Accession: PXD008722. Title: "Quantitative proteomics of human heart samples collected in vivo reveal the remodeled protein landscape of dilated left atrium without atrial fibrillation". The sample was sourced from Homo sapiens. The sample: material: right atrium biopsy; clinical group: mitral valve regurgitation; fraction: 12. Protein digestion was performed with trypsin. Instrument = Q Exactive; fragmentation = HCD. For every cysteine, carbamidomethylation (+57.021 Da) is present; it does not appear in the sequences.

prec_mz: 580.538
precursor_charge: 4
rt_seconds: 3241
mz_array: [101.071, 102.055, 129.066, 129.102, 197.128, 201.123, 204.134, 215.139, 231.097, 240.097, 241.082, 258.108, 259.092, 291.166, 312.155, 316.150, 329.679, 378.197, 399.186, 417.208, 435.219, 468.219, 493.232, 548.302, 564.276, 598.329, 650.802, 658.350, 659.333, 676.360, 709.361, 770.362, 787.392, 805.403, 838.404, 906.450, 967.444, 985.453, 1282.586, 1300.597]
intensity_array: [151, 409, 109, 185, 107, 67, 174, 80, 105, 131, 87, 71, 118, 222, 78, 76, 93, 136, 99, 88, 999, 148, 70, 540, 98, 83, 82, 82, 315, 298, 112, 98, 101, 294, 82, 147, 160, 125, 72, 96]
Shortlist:
1) ENKNLQEEISDLTEQLGSSGK - 99%
Modifications: none; Calculated monoisotopic mass: 2318.1238 Da; Cleavages seen: 10 of 20; Protein's organism: Homo sapiens
Fragment matches: y5 435.219; y6 548.302; a1 102.055; y7-NH3 659.333; y7 676.360; y8 805.403; y3 291.166; y1-H2O 129.102; y2 204.134; b8-H2O 967.444; imm Q 101.071; b4-H2O 468.219; y9 906.450; y4 378.197; internal QE-H2O 240.097; b8 985.453; internal EE 259.092; b6-H2O 709.361; internal LT-H2O 197.128; internal TE 231.097; y8-H2O 787.392; b11 1300.597; y7-H2O^2 329.679; y5-H2O 417.208; internal EE-H2O 241.082; b11^2 650.802; b7-H2O 838.404; y7-H2O 658.350; internal LT 215.139; internal ISD 316.150; b11-H2O 1282.586; internal QE 258.108; b8^2 493.232; internal IS 201.123